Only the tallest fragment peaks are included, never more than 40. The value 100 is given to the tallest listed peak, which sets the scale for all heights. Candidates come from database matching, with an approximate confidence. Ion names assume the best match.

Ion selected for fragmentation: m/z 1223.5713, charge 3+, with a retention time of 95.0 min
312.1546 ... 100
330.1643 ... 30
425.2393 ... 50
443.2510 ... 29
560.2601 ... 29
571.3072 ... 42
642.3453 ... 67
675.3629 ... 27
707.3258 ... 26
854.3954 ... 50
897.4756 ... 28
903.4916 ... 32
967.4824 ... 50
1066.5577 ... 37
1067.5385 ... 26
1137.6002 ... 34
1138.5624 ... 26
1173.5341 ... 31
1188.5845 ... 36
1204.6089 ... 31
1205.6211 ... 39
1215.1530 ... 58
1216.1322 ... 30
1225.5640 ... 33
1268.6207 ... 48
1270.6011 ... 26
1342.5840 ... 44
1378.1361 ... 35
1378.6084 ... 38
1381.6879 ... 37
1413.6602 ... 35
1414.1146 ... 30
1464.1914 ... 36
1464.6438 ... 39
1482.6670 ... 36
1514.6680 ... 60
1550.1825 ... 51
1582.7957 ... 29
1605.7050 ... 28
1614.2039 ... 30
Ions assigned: 560.2601: y4, 707.3258: y5 +F, 854.3954: y6 +F, 967.4824: y7 +L, 1066.5577: y8 +V, 1137.6002: y9 +A, 1268.6207: y10 +M, 1381.6879: y11 +I, 330.1643: b3 +[Acetyl]-ISS, 443.2510: b4 +I, 571.3072: b5 +Q, 642.3453: b6 +A, 312.1546: b3-H2O, 425.2393: b4-H2O, 897.4756: b9-H2O, 1342.5840: b27-H2O^2+
Call: [Acetyl]-ISSIQATTAAGSGHPTSC[Carbamidomethyl]C[Carbamidomethyl]SAAEIMAVLFFHTM[Oxidation]R
Reliability: doubtful, 35%
Close rivals: [Acetyl]-ISSIQATTAAGSGHPTSC[Carbamidomethyl]C[Carbamidomethyl]SAAEIMAVLFFH[Oxidation]TMR - doubtful, 5%; another sequence or form - tentative, 60%
Same sequence; the site is what is uncertain.
Precursor neutral mass: 3667.692 Da

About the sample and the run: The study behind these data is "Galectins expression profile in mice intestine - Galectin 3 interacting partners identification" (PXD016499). Source organism: Mus musculus. Sample details: strain: C57BL/6; material: jejunum enterocytes. Proteins were cut into peptides with trypsin. Note that fragmentation was by HCD.